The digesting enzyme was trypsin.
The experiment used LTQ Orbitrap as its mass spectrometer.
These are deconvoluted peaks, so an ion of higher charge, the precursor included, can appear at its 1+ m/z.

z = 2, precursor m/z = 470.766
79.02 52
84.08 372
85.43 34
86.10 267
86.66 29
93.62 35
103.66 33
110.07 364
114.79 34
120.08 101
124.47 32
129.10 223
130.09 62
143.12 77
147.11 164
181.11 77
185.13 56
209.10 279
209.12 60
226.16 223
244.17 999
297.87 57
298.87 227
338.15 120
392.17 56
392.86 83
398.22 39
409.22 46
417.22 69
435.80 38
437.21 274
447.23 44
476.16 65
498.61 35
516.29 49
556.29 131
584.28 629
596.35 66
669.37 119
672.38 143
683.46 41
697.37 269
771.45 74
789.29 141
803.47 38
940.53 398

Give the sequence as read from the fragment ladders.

The precursor ion (m/z 470.766, charge 2+) has a neutral mass of 939.517 Da.

Take water plus a proton (19.018) as the start and read the y series from the C-terminus:
y1 147.11: +128.09 = K
y2 244.17: +97.06 = P
y 803.47: +559.30 = an unread stretch
From the last y ion to the whole peptide (MH+): 137.05 = H

Starting from a proton (1.007), the b series reads from the N-terminus:
b2 209.10: +208.09 = a gap consistent with A + H
b3 338.15: +129.05 = E
b4 437.21: +99.06 = V
b5 584.28: +147.07 = F
b6 697.37: +113.09 = L/I
Delta mass, final b ion to full peptide (MH+ minus water): 225.14 = a gap consistent with K + P

Between the cleavages of b 209.10 and y 803.47, by the precursor mass: 71.04 = A

Matched peptide: HAEVFIPK. Calculated mass: 939.518 Da. These steps cannot tell L from I.

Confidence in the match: 0.99
Matched peaks: 244.17 is y2 | 584.28 is b5 | 940.53 is parent | 84.08 is imm. K-NH3 | 110.07 is imm. H | 209.10 is b2 | 437.21 is b4 | 697.37 is b6 | 86.10 is imm. L/I | 129.10 is y1-H2O | 226.16 is y2-H2O | 147.11 is y1 | 556.29 is a5 | 338.15 is b3 | 669.37 is a6 | 120.08 is imm. F | 181.11 is a2 | 130.09 is y1-NH3 | 409.22 is a4 | 447.23 is int AEVF | 803.47 is y7